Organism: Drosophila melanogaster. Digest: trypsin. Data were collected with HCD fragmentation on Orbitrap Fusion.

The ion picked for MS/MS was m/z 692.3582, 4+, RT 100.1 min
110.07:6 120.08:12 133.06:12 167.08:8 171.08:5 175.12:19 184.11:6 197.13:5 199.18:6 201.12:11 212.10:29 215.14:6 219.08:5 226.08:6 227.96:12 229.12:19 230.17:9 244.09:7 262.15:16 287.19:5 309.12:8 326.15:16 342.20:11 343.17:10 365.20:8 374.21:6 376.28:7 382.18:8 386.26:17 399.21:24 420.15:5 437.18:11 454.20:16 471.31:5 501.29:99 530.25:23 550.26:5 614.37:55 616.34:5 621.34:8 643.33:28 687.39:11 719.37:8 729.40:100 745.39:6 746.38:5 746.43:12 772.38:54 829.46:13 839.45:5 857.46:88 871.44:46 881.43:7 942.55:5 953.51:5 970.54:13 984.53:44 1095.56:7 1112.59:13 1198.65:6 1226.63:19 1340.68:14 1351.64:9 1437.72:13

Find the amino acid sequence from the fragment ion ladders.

Charge 4+ and m/z 692.3582 put the neutral mass of the precursor at 2765.404 Da.

Start at 19.018 (water plus a proton) and follow the y series from the C-terminus:
y1 175.12: +156.10 = R
y2 262.15: +87.03 = S
y3 399.21: +137.06 = H
y4 530.25: +131.04 = M
y5 643.33: +113.08 = L/I
y6 772.38: +129.05 = E
y7 871.44: +99.06 = V
y8 984.53: +113.09 = L/I
y9 1112.59: +128.06 = Q
y10 1226.63: +114.04 = N
y11 1340.68: +114.05 = N
y12 1437.72: +97.04 = P
MH+ minus the last y ion: 1328.69 = an unassigned stretch

From a start of one proton (1.007), the b ions read from the N-terminal end:
b1 287.19: +286.18 = G with the terminal +229.16
b2 386.26: +99.07 = V
b3 501.29: +115.03 = D
b4 614.37: +113.08 = L/I
b5 729.40: +115.03 = D
b6 857.46: +128.06 = Q
b7 970.54: +113.08 = L/I
b9 1198.65: +228.11 = possibly D + L/I, or E + V, or M + P

Across the two ladders, b 1198.65 to the complement of y 1437.72: 131.05 = M

Sequence with mass gaps: [+229.1629]-GVDLDQL<gap 228.11>MPNNQLVELMHSR. L stands for leucine or isoleucine, which have the same mass.

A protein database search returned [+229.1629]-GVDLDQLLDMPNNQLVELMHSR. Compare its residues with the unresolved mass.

228.11 Da is LD, whose residues add up to 228.111.
The peptide's calculated mass is 2765.404 Da.

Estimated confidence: 0.99
Ion assignments: {"H immonium": 110.07, "y(1)": 175.12, "internal-PN-CO": 184.11, "internal-DL-CO": 201.12, "internal-PN": 212.10, "internal-DL": 229.12, "cleaved tag": 230.17, "internal-DQ": 244.09, "y(2)": 262.15, "b(1)": 287.19, "internal-PNN": 326.15, "internal-LLD": 342.20, "y(3)-NH3": 382.18, "b(2)": 386.26, "y(3)": 399.21, "internal-PNNQ": 454.20, "b(3)": 501.29, "y(4)": 530.25, "b(4)": 614.37, "y(5)": 643.33, "y(12)++": 719.37, "b(5)": 729.40, "y(6)": 772.38, "a(6)": 829.46, "b(6)-H2O": 839.45, "b(6)": 857.46, "y(7)": 871.44, "a(7)": 942.55, "b(7)-NH3": 953.51, "b(7)": 970.54, "y(8)": 984.53, "y(9)-NH3": 1095.56, "y(9)": 1112.59, "b(9)": 1198.65, "y(10)": 1226.63, "y(11)": 1340.68, "y(12)": 1437.72}